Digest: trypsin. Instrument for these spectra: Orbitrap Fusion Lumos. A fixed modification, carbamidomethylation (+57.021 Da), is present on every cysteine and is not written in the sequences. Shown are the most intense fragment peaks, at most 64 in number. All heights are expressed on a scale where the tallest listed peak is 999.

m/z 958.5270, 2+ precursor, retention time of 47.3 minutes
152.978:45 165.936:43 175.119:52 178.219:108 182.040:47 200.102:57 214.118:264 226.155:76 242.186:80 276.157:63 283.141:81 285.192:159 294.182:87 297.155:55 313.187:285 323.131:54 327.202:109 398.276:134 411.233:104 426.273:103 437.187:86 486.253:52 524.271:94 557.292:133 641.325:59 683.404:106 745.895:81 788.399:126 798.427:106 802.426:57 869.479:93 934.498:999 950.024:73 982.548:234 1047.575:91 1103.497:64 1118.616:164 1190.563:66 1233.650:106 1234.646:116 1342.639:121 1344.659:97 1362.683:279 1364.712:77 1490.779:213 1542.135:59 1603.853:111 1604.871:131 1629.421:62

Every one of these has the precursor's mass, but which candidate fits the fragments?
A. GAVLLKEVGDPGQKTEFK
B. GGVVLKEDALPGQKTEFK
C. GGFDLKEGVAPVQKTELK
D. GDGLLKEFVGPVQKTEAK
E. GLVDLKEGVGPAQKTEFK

GGVVLKEDALPGQKTEFK, choice B. How many b and y ions does each candidate match? 4 for A, 18 for B, 0 for C, 1 for D and 2 for E.

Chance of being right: 0.99
Peak identities:
* 294.182 = y2
* 524.271 = y4
* 934.498 = y8
* 1047.575 = y9
* 1118.616 = y10
* 1233.650 = y11
* 1362.683 = y12
* 1490.779 = y13
* 745.895 = y13^2
* 1603.853 = y14
* 802.426 = y14^2
* 214.118 = b3
* 313.187 = b4
* 426.273 = b5
* 683.404 = b7
* 798.427 = b8
* 869.479 = b9
* 982.548 = b10
* 1344.659 = y12-H2O
* 1604.871 = b16-H2O
* 285.192 = a4
* 398.276 = a5
* 950.024 = prec-NH3^2
* 242.186 = int(LK)
* 283.141 = int(PGQ)
* 411.233 = int(PGQK)
* 486.253 = int(LKED)
* 641.325 = int(PGQKTE)
* 1234.646 = y11 isotope